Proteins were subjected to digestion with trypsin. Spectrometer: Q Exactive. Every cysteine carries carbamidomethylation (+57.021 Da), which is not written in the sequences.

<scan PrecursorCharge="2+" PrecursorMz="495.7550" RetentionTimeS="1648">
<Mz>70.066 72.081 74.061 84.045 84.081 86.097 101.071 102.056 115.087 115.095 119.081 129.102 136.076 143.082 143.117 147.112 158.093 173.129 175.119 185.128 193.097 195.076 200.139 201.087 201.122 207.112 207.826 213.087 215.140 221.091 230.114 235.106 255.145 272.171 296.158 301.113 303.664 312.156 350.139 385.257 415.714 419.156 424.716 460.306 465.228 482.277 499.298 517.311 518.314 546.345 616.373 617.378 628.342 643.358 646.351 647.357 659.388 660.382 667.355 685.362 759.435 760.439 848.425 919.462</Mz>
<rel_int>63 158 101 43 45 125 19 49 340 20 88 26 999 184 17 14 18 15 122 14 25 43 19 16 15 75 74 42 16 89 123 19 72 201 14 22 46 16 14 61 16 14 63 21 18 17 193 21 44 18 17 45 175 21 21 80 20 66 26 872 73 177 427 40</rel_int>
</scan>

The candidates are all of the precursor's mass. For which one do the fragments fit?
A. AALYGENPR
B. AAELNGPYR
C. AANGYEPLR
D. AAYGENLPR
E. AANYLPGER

Final answer: D, AAYGENLPR. Matches among the b and y ions: 6 for A, 5 for B, 6 for C, 10 for D and 5 for E.

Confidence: very strong
Labelled peaks: 136.076: imm. Y; 685.362: y6; 848.425: y7; 115.087: a2; 272.171: y2; 499.298: y4; 143.082: b2; 628.342: y5; 86.097: imm. L/I; 175.119: y1; 221.091: int(YG); 207.112: int(AY-CO); 255.145: y2-NH3; 70.066: imm. P; 424.716: y7++; 385.257: y3; 102.056: imm. E; 84.045: imm. E-H2O; 919.462: y8; 667.355: y6-H2O; 193.097: int(YG-CO); 301.113: int(GEN); 235.106: int(AY); 158.093: y1-NH3; 415.714: y7-H2O++